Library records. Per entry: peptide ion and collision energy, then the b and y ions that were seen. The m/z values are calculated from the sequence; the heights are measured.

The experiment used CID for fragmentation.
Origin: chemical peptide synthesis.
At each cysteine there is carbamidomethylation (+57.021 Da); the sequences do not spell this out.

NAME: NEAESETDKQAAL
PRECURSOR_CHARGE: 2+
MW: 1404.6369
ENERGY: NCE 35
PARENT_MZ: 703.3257
Mass,intensity,annotation
244.093,4,b_2
315.130,4,b_3
402.235,2,y_4
444.173,7,b_4
502.712,1,b_9++
530.330,3,y_5
531.205,3,b_5
546.264,2,y_10++
566.741,9,b_10++
581.783,4,y_11++
602.260,28,b_11++
637.778,100,b_12++
645.357,9,y_6
646.304,4,y_12++
660.247,6,b_6
746.404,6,y_7
761.295,5,b_7
875.447,3,y_8
876.322,6,b_8
962.479,7,y_9
1004.417,4,b_9
1091.521,3,y_10
1132.475,7,b_10
1162.559,4,y_11
1203.512,15,b_11
1274.550,2,b_12
$$$$

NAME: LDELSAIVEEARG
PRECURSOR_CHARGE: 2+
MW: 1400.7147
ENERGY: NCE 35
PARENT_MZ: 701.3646
Mass,intensity,annotation
229.118,4,b_2
232.140,3,y_2
303.178,6,y_3
358.161,11,b_3
432.220,17,y_4
471.245,12,b_4
522.788,2,y_10++
558.277,5,b_5
561.263,40,y_5
587.309,5,y_11++
629.314,19,b_6
660.331,55,y_6
663.849,100,b_12++
742.398,25,b_7
773.415,32,y_7
841.467,20,b_8
844.452,21,y_8
931.484,34,y_9
970.509,11,b_9
1044.568,7,y_10
1099.552,7,b_10
1170.589,7,b_11
1173.611,3,y_11
$$$$

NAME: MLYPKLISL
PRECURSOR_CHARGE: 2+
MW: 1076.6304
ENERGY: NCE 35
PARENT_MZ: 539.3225
Mass,intensity,annotation
219.134,16,y_2
245.132,39,b_2
332.218,1,y_3
335.729,1,y_6++
408.195,40,b_3
417.260,30,y_7++
473.802,8,y_8++
573.397,2,y_5
670.450,90,y_6
746.427,3,b_6
833.513,100,y_7
859.511,34,b_7
946.597,20,y_8
$$$$